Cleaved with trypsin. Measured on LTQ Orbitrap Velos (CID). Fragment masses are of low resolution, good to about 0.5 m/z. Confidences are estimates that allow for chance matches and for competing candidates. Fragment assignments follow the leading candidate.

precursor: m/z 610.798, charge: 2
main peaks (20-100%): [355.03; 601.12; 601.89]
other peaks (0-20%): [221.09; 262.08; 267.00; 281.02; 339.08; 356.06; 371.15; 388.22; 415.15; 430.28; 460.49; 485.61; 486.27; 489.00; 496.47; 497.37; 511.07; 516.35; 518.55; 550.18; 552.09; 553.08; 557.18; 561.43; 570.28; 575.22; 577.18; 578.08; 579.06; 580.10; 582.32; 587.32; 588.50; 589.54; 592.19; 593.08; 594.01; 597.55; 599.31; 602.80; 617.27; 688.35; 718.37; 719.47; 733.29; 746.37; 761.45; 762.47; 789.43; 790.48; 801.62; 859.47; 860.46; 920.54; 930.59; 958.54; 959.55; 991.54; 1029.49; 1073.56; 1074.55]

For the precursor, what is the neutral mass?
1219.581 Da, from (m/z − 1.00728) × 2.

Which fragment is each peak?
388.22 y(3), 516.35 y(4), 587.32 y(5), 718.37 y(6), 789.43 y(7), 920.54 y(8), 991.54 y(9), 570.28 y(5)-NH3, 415.15 b(4)-NH3, 486.27 b(5)-NH3, 617.27 b(6)-NH3, 688.35 b(7)-NH3, 1029.49 b(10)-NH3, 601.89 prec-H2O(2+), 588.50 y(5)+i, 719.47 y(6)+i, 790.48 y(7)+i

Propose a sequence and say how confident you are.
{"QTAMAMAQNVR": 0.99}

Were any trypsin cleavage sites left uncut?
Count: 0.

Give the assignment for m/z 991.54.
m/z 991.54 is labelled y(9), which refers to the last 9 residues (AMAMAQNVR), charge 1+.